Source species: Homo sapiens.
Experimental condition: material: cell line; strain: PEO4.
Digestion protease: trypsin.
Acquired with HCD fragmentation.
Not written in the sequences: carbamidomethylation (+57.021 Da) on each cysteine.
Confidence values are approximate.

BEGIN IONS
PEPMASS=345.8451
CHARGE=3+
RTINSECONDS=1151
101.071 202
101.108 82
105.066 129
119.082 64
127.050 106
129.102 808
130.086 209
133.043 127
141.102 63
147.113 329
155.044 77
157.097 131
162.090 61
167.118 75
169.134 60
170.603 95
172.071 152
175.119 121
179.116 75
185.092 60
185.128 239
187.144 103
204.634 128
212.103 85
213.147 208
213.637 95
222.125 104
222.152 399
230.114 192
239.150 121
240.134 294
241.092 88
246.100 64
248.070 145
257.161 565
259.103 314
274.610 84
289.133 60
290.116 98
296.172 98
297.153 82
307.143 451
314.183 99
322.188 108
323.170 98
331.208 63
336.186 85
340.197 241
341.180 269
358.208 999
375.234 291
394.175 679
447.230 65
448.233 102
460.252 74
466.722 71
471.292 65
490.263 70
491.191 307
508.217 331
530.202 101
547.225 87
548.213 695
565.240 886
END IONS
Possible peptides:
#1 KQTIGNSCK 99%
Modified residues: only the fixed ones | Elemental formula: C41H74N14O15S | Calculated monoisotopic mass: 1034.5179 Da | Error: -4.2 ppm | Matched intensity: 71% | Source protein: Eukaryotic translation initiation factor 5 (EIF5, P55010) | Residues: 115-123 | Protein's organism: Homo sapiens | Precursor neutral mass: 1034.513 Da | Stretches of unproven order: K1-Q2
Fragment annotation: 101.071 Imm-Q | 101.108 a1 | 129.102 y1-H2O | 130.086 y1-NH3 | 133.043 Imm-C(cam) | 147.113 y1 | 170.603 b3-H2O 2+ | 172.071 int(GN) | 212.103 int(QT-H2O) | 230.114 int(QT) | 239.150 b2-H2O | 240.134 b2-NH3 | 241.092 int(GNS-H2O) | 246.100 y4-NH3 2+ | 248.070 int(SC) | 257.161 b2 | 259.103 int(GNS) | 274.610 y5-NH3 2+ | 289.133 y2-H2O | 290.116 y2-NH3 | 307.143 y2 | 340.197 b3-H2O | 341.180 b3-NH3 | 358.208 b3 | 394.175 y3 | 471.292 b4 | 491.191 y4-NH3 | 508.217 y4 | 547.225 y5-H2O | 548.213 y5-NH3 | 565.240 y5